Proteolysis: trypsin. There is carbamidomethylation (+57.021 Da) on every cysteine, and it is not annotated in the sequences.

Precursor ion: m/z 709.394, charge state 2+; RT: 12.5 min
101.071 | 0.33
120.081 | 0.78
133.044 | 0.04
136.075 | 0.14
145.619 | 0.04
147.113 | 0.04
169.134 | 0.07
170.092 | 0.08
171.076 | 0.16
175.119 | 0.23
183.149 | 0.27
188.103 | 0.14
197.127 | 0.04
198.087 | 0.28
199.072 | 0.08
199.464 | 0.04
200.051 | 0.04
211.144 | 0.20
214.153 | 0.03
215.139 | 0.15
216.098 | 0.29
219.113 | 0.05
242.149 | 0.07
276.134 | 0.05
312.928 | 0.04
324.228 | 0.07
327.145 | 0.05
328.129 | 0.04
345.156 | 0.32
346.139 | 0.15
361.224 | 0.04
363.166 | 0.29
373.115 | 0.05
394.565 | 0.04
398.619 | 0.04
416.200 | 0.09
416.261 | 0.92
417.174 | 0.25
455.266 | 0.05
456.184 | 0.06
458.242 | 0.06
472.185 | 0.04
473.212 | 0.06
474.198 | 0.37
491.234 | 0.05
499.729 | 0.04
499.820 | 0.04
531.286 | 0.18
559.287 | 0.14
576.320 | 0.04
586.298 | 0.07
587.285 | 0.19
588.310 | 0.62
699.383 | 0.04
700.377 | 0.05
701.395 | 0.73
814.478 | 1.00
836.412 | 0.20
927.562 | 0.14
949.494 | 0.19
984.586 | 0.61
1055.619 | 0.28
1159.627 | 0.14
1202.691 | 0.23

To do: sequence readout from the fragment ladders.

The 2+ precursor ion, m/z 709.394, has neutral mass 1416.773 Da.

We read the y series from the C-terminus, starting from water plus a proton (19.018):
y1 175.119: +156.101 = R
y3 416.261: +241.142 = perhaps L/I + Q (order unknown)
y4 531.286: +115.025 = D
y5 588.310: +57.024 = G
y6 701.395: +113.085 = L/I
y7 814.478: +113.083 = L/I
y8 927.562: +113.084 = L/I
y9 984.586: +57.024 = G
y10 1055.619: +71.033 = A
y11 1202.691: +147.072 = F
Final y -> MH+: 215.09 = perhaps N + T, or Q + S (order unknown)

Take a proton (1.007) as the start and read the b series from the N-terminus:
b2 216.098: +215.091 = perhaps N + T, or Q + S (order unknown)
b3 363.166: +147.068 = F

That gives <215.091>FAGLLLGD<241.142>R; these steps do not settle the rest. Any L could be I.

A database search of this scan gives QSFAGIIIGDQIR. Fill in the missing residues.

QS weighs 215.091, for the gap of 215.091.
QI weighs 241.143, for the gap of 241.142.
Calculated mass 1416.773 Da; observed 1416.773 Da.

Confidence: almost certain, 99%
Identified fragments: a(1)+ at 101.07; immonium F at 120.08; y(1)+ at 175.12; a(2)+ at 188.10; b(2)-H2O+ at 198.09; b(2)-NH3+ at 199.07; QI-CO internal at 214.15; b(2)+ at 216.10; FA internal at 219.11; QI internal at 242.15; FAG internal at 276.13; b(3)-H2O+ at 345.16; b(3)-NH3+ at 346.14; b(3)+ at 363.17; y(3)+ at 416.26; b(4)-NH3+ at 417.17; b(5)-H2O+ at 473.21; b(5)-NH3+ at 474.20; y(4)+ at 531.29; b(6)-H2O+ at 586.30; b(6)-NH3+ at 587.29; y(5)+ at 588.31; b(7)-H2O+ at 699.38; y(6)+ at 701.40; y(7)+ at 814.48; y(8)+ at 927.56; y(9)+ at 984.59; y(10)+ at 1055.62; y(11)+ at 1202.69